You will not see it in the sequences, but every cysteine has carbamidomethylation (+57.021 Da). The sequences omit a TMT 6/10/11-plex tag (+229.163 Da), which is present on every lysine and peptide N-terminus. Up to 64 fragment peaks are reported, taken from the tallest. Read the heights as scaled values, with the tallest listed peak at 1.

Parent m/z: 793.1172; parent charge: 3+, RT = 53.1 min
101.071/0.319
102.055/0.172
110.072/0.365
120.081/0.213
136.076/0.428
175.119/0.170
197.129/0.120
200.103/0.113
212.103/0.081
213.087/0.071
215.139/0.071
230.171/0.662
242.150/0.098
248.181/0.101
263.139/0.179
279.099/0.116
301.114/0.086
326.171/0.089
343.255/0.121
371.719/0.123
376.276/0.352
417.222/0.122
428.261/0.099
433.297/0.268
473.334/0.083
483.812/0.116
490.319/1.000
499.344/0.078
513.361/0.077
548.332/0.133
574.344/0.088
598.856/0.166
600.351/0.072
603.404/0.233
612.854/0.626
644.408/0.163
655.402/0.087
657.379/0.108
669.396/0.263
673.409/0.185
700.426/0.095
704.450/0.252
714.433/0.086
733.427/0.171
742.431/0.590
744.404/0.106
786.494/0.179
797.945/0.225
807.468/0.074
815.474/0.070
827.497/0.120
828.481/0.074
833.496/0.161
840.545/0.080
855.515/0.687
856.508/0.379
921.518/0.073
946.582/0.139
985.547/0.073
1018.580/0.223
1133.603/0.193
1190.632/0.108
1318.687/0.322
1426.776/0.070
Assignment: VGLNELYN[+0.9840]GQILETIGGK 0.99
PTMs: deamidation on N8
Error: -0.4 ppm
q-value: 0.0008
Protein match: Periostin (POSTN, Q15063)
Precursor neutral mass: 2376.330 Da
Residues whose order the peaks leave open: V1-L3, N4-E5
Fragment ions: {"y3": 490.319, "b6": 855.515, "cleaved tag": 230.171, "b5": 742.431, "immonium Y": 136.076, "y1": 376.276, "b10": 1318.687, "immonium Q": 101.071, "y2": 433.297, "y5": 704.450, "y4": 603.404, "b7": 1018.580, "b8": 1133.603, "immonium E": 102.055, "y6": 833.496, "y7": 946.582, "internal TI-18": 197.129, "internal YN[+0.9840]": 279.099, "b9": 1190.632, "internal QI": 242.150, "internal N[+0.9840]GQ": 301.114, "a5": 714.433, "b3": 499.344, "internal TI": 215.139}

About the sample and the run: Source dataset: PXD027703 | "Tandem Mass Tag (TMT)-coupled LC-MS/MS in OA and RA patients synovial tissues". Sampled organism(s): Homo sapiens. Sample conditions: run type: fraction series; material: synovial tissue; mixed groups: rheumatoid arthritis pools and osteoarthritis pools; extract: high pH reversed-phase peptide fraction. The proteins underwent trypsin digestion. The measurements used Q Exactive as the mass spectrometer and HCD for fragmentation.